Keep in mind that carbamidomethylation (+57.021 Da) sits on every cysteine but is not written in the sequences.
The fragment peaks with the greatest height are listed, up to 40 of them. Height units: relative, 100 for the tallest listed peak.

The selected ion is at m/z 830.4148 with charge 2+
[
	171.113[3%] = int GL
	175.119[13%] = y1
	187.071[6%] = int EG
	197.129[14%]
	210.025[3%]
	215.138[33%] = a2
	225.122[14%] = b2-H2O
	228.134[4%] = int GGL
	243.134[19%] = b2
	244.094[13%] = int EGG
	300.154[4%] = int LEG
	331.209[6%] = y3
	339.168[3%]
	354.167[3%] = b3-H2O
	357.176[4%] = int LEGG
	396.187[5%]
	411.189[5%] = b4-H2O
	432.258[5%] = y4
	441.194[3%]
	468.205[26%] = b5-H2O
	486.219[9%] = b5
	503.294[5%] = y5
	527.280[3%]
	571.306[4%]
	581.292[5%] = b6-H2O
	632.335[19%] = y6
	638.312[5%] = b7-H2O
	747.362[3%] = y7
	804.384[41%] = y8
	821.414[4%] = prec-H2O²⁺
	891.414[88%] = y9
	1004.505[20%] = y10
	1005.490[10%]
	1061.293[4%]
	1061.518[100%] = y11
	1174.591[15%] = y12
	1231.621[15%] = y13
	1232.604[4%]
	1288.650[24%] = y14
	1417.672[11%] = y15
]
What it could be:
1. ELEGGLGLSGDEATGVR, 99%
Mods: none
Formula: C68H114N20O28
Monoisotopic mass: 1658.8111 Da
Error: +2.4 ppm
Matched intensity: 91%
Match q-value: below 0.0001
From protein: Chaperonin GroEL (groEL, A0A9R0U687)
Residues: 423-439
Organism: Amycolatopsis mediterranei

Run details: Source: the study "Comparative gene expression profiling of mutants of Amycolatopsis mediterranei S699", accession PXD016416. In terms of species, the sample is from Amycolatopsis mediterranei S699. Sample conditions: material: cells. The peptides come from proteins digested with trypsin. Spectra from Q Exactive.